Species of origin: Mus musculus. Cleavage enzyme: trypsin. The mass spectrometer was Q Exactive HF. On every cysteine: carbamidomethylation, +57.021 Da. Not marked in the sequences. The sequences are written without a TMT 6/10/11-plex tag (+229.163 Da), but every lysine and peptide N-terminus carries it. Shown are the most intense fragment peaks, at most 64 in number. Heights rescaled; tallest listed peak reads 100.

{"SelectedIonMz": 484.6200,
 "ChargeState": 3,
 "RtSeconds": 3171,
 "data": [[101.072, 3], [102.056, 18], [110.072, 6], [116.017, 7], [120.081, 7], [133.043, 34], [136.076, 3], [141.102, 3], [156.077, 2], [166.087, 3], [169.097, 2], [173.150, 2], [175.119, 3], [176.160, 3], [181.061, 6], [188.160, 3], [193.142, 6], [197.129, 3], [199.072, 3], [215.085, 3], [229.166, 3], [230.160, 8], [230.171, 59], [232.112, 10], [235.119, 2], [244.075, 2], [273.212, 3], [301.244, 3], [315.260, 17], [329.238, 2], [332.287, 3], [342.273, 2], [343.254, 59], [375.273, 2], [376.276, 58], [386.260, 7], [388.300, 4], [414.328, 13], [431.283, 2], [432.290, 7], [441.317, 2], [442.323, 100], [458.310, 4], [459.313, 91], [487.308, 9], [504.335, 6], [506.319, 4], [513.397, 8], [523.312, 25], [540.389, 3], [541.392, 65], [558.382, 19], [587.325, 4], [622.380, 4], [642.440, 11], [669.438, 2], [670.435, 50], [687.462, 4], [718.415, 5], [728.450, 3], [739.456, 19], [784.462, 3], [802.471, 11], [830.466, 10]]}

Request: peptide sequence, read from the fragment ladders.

The uncharged mass of the precursor at m/z 484.6200 (3+) is 1450.838 Da.

y ladder (C-terminus first), start = water + proton (19.018):
y1 376.276: +357.258 = K(+229.16)
y2 523.312: +147.036 = M(+15.99)
y3 622.380: +99.068 = V
From the final y ion to the whole peptide (MH+): 829.47 = an unread stretch

Reading the b ions from the N-terminus, with a proton (1.007) as the start:
b1 343.254: +342.247 = L/I with the terminal +229.16
b2 442.323: +99.069 = V
b3 541.392: +99.069 = V
b4 670.435: +129.043 = E
b5 830.466: +160.031 = C(+57.02)
The whole peptide (MH+ - H2O) lies 603.37 above the last b ion, matching an unread stretch

Peptide match LVVECVM[Oxidation]K; calc. mass 1450.829 Da. The masses do not tell L from I, so that choice is not read from the ladders.

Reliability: 0.99
Matched peaks: 102.056 imm(E); 133.043 imm(C(cam)); 230.171 intact tag; 315.260 a_1+; 343.254 b_1+; 376.276 y_1+; 414.328 a_2+; 442.323 b_2+; 459.313 y_2-CH4SO+; 513.397 a_3+; 523.312 y_2+; 541.392 b_3+; 558.382 y_3-CH4SO+; 622.380 y_3+; 642.440 a_4+; 670.435 b_4+; 718.415 y_4-CH4SO+; 802.471 a_5+; 830.466 b_5+